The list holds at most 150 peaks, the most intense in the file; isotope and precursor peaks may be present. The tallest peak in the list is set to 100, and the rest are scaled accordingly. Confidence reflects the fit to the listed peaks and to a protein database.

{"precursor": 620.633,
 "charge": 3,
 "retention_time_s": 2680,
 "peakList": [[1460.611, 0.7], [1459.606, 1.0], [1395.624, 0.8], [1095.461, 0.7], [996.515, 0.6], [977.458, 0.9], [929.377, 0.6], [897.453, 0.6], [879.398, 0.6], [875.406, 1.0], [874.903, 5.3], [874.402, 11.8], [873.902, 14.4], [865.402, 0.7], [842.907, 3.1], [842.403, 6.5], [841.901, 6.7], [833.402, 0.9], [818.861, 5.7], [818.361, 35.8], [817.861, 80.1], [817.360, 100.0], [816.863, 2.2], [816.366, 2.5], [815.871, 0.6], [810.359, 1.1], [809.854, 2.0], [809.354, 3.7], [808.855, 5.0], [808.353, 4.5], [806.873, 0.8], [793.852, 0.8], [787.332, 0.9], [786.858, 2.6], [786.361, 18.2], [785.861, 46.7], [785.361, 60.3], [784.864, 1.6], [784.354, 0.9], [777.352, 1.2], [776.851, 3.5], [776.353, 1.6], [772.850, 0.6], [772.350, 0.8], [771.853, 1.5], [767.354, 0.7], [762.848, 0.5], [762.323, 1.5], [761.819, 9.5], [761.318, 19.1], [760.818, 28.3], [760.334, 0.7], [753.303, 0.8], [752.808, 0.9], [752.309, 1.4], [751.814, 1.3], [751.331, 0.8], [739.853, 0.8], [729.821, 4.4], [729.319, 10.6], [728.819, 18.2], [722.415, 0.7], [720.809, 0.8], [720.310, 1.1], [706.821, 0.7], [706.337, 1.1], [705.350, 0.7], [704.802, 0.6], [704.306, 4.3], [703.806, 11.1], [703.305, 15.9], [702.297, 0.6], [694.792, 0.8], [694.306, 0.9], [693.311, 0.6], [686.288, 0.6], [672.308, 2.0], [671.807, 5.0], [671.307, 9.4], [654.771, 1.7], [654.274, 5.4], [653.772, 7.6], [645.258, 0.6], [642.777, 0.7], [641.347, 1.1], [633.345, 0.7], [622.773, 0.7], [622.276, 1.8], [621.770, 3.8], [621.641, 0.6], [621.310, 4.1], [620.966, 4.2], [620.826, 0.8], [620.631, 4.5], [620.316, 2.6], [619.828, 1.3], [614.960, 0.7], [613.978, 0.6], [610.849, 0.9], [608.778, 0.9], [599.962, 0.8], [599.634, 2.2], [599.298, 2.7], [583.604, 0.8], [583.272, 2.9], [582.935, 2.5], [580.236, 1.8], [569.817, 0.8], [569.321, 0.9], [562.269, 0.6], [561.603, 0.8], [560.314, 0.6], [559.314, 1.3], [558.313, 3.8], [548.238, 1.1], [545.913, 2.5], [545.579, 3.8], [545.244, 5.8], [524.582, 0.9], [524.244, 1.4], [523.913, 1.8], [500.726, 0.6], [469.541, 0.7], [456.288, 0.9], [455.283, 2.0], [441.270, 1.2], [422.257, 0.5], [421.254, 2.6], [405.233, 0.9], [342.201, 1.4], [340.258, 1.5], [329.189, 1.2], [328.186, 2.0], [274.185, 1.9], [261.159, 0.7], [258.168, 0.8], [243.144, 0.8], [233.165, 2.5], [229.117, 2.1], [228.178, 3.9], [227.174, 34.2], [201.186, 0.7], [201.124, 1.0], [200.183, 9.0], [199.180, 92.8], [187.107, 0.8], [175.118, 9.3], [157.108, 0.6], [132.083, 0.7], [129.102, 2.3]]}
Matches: not identified
Measured neutral mass: 1858.877 Da

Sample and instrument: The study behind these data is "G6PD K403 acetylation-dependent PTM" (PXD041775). The material is from Homo sapiens. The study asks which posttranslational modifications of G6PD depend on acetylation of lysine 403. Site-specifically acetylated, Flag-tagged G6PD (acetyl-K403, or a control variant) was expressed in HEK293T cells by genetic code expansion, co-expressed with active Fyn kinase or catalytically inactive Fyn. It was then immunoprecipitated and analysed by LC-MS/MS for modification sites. Anti-Flag immunoprecipitation of G6PD, SDS-PAGE band excision, DTT/iodoacetamide, in-gel trypsin digestion, C18 desalting; nano reversed-phase LC (Reprosil, 60 min gradient), Q Exactive Plus positive mode, top-10 HCD. Sample conditions: strain: HEK293T; material: immunoprecipitated Flag-tagged G6PD (gel band); extract: anti-Flag immunoprecipitation, in-gel tryptic digest. Digested with trypsin. Fragmentation technique: HCD.